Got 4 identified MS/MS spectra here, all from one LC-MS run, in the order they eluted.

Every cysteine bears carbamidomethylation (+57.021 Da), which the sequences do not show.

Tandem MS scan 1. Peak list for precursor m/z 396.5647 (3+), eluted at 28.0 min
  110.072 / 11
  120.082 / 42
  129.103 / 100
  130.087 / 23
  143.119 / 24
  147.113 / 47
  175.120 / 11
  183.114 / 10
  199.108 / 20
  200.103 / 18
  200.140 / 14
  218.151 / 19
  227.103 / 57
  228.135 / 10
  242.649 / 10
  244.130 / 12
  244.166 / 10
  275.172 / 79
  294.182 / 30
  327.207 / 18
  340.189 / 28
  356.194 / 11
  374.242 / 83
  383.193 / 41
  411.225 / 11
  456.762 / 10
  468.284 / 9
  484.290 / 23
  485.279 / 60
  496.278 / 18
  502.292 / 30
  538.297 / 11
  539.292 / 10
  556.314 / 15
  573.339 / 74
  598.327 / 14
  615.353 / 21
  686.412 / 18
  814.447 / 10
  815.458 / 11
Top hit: FKPEIAQVGAK, probability 99%
Cleavages seen: 9 of 10
What each peak is: 120.082 Imm-F; 129.103 y1-H2O; 130.087 y1-NH3; 147.113 y1; 199.108 int(PE-CO); 200.103 int(AQ); 200.140 y2-H2O; 218.151 y2; 227.103 int(PE); 228.135 int(QV); 275.172 y3; 340.189 int(PEI); 356.194 b3-NH3; 374.242 y4; 411.225 int(PEIA); 456.762 y9^2; 468.284 int(KPEI); 485.279 y5-NH3; 502.292 y5; 556.314 y6-NH3; 573.339 y6; 598.327 b5-NH3; 615.353 b5; 686.412 y7; 814.447 b7; 815.458 y8

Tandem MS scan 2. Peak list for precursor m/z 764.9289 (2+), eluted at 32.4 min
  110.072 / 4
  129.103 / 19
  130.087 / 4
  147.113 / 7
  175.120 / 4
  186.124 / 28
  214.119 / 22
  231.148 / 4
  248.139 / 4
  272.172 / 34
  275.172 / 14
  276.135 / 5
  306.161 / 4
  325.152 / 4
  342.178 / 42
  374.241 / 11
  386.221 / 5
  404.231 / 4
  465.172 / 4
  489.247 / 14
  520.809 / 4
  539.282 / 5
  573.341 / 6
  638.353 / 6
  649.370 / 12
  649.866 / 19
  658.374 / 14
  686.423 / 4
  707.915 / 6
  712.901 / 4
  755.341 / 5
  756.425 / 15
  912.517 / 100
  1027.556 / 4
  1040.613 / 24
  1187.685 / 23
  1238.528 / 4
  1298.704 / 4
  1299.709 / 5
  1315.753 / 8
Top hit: NVQFKPEIAQVGAK, probability 99%
Cleavages seen: 11 of 13
What each peak is: 129.103 y1-H2O; 130.087 y1-NH3; 147.113 y1; 186.124 a2; 214.119 b2; 248.139 int(QF-CO); 275.172 y3; 276.135 int(QF); 325.152 b3-NH3; 342.178 b3; 374.241 y4; 404.231 int(QFK); 489.247 b4; 520.809 y10^2; 539.282 int(PEIAQ); 573.341 y6; 638.353 int(PEIAQV); 649.370 y12-H2O^2; 649.866 y12-NH3^2; 658.374 y12^2; 686.423 y7; 707.915 y13^2; 912.517 y9; 1027.556 b9; 1040.613 y10; 1187.685 y11; 1298.704 y12-NH3; 1299.709 y12-NH3 isotope; 1315.753 y12

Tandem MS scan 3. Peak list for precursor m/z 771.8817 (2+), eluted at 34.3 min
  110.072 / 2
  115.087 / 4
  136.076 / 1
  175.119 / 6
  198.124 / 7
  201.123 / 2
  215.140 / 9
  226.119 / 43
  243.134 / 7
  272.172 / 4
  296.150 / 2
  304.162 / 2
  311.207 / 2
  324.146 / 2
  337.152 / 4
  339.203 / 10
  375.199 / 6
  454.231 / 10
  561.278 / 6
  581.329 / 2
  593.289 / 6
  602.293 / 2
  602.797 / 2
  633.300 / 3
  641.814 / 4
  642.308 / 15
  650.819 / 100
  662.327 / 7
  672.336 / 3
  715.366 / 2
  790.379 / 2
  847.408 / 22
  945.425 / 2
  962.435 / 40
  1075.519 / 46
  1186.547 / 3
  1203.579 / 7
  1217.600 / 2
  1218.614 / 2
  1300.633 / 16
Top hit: LEPQIDGQTWAER, probability 99%
Cleavages seen: 11 of 12
What each peak is: 175.119 y1; 198.124 int(PQ-CO); 215.140 a2; 226.119 int(PQ); 243.134 b2; 304.162 y2; 339.203 int(PQI); 375.199 y3; 454.231 int(PQID); 561.278 y4; 581.329 b5; 593.289 y10-H2O^2; 602.293 y10^2; 602.797 y10^2 isotope; 641.814 y11-H2O^2; 642.308 y11-NH3^2; 650.819 y11^2; 662.327 y5; 790.379 y6; 847.408 y7; 962.435 y8; 1075.519 y9; 1186.547 y10-NH3; 1203.579 y10; 1300.633 y11

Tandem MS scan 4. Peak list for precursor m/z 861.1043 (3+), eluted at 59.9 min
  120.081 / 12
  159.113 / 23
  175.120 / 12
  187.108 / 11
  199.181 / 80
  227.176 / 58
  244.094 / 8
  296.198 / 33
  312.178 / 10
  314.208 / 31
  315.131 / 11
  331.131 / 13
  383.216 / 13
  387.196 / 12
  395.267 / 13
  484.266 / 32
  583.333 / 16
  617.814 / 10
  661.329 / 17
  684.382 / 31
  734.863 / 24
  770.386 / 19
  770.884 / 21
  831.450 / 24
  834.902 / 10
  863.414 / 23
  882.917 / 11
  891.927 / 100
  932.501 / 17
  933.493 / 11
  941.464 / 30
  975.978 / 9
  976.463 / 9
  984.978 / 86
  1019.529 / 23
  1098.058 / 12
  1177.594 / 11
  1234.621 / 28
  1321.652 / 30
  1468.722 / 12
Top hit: (ac)-TSRLLSVGGEAFSGGTSTFTVTAHR, probability 99%
Cleavages seen: 20 of 24
What each peak is: 120.081 Imm-F; 159.113 int(SV-CO); 175.120 y1; 187.108 int(SV); 199.181 int(LL-CO); 227.176 int(LL); 244.094 int(GGE); 296.198 int(LLS-H2O); 312.178 y2; 314.208 int(LLS); 315.131 int(GGEA); 383.216 y3; 387.196 b3; 484.266 y4; 583.333 y5; 617.814 y12^2; 661.329 y13^2; 684.382 y6; 734.863 y14^2; 770.386 y15^2; 770.884 y15^2 isotope; 831.450 y7; 834.902 y16^2; 863.414 y17^2; 882.917 y18-H2O^2; 891.927 y18^2; 932.501 y8; 941.464 y19^2; 975.978 y20-H2O^2; 976.463 y20-NH3^2; 984.978 y20^2; 1019.529 y9; 1098.058 y22^2; 1177.594 y11; 1234.621 y12; 1321.652 y13; 1468.722 y14

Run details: The sample analysed here came from Homo sapiens. The fragmentation method was HCD.